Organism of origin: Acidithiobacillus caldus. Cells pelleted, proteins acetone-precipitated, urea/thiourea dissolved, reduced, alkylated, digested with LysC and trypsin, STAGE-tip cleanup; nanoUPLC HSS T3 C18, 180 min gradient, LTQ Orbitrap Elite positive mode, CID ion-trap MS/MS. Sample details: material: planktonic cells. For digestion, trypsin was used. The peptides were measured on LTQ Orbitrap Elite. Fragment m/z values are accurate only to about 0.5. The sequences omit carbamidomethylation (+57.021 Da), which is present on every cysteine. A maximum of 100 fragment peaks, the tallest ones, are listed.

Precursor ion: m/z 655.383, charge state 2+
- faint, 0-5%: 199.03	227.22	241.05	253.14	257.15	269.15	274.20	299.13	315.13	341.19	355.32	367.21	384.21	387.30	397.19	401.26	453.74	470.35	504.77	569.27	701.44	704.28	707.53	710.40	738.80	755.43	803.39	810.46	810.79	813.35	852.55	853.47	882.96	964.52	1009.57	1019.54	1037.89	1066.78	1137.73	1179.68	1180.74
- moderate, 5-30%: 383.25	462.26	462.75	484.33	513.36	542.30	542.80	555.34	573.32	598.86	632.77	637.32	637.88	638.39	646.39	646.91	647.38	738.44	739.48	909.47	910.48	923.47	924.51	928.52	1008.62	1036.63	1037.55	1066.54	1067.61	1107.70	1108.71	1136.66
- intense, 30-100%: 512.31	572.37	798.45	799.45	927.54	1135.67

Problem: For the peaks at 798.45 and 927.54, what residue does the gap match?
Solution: Peak-to-peak difference 129.09; matches glutamate (E), residue mass 129.04.

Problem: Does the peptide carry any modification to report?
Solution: No, nothing to report.

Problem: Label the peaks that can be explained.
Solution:
ion	m/z
y2	274.20
y3	387.30
y5	572.37
y6	701.44
y7	798.45
y8	927.54
y9^2+	542.30
y10^2+	598.86
b2	227.22
b3	383.25
b4	512.31
b6	738.44
b7	852.55
b8	923.47
b8^2+	462.26
b9	1036.63
b10	1135.67
y2-NH3	257.15
y5-NH3	555.34
y8-H2O	909.47
y9-NH3	1066.54
y10-NH3	1179.68
b9-NH3	1019.54
a3	355.32
a4	484.33
a6	710.40
a9	1008.62
a10	1107.70
precursor-H2O^2+	646.39
b3 M+1	384.21
b4 M+1	513.36
y5 M+1	573.32
y7 M+1	799.45
b7 M+1	853.47
b8 M+1	924.51
y8 M+1	928.52
b9 M+1	1037.55
b10 M+1	1136.66
y10-NH3 M+1	1180.74

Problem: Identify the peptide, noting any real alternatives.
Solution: ILREPENALVR (prob. 0.99)

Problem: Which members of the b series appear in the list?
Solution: b2, b3, b4, b6, b7, b8, b9 and b10.

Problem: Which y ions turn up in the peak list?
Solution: y2, y3, y5, y6, y7, y8, y9 and y10.

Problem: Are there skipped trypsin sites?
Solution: Cleavage was missed after R3, for a total of 1.

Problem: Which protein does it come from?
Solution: ATP-dependent protease ATPase subunit HslU (hslU, A0A1E7YJI6), residues 341 to 351 (shared; other genes: 1).